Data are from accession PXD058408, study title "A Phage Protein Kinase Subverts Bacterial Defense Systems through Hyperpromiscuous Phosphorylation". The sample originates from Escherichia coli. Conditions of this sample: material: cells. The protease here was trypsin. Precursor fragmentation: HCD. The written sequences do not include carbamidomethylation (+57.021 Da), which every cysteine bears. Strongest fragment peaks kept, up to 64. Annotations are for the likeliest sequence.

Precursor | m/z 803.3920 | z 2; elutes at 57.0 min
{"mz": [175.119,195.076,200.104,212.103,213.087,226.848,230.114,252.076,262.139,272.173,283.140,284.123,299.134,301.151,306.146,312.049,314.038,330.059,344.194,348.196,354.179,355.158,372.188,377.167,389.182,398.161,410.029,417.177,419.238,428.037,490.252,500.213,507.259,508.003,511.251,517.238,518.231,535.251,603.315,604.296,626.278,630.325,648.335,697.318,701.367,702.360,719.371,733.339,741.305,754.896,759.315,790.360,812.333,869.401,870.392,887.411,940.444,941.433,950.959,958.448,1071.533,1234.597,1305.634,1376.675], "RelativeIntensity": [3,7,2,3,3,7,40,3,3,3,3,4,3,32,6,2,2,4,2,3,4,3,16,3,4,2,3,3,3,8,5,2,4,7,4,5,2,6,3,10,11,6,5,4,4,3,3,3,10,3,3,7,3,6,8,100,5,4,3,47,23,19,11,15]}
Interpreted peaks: 262.14 = y2 | 377.17 = y3 | 490.25 = y4 | 604.30 = y5 | 733.34 = y6 | 790.36 = y7 | 887.41 = y8 | 958.45 = y9 | 1071.53 = y10 | 1234.60 = y11 | 1305.63 = y12 | 1376.68 = y13 | 230.11 = b2 | 301.15 = b3 | 372.19 = b4 | 535.25 = b5 | 648.34 = b6 | 719.37 = b7 | 869.40 = y8-18 | 870.39 = y8-17 | 940.44 = y9-18 | 212.10 = b2-18 | 213.09 = b2-17 | 283.14 = b3-18 | 284.12 = b3-17 | 354.18 = b4-18 | 355.16 = b4-17 | 517.24 = b5-18 | 518.23 = b5-17 | 630.33 = b6-18 | 701.37 = b7-18 | 344.19 = a4 | 507.26 = a5 | 200.10 = QA internal | 306.15 = AAY internal | 511.25 = PGENL internal | 626.28 = PGENLD internal
Candidates, best first: {"TQAAYLAPGENLDDK": "99%"}
Modified residues: none | Calculated monoisotopic mass: 1604.7682 Da | Precursor mass error: +0.8 ppm | Intensity explained: 80% | Backbone bonds with an ion: 12 of 14 | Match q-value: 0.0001 | Observed mass: 1604.769 Da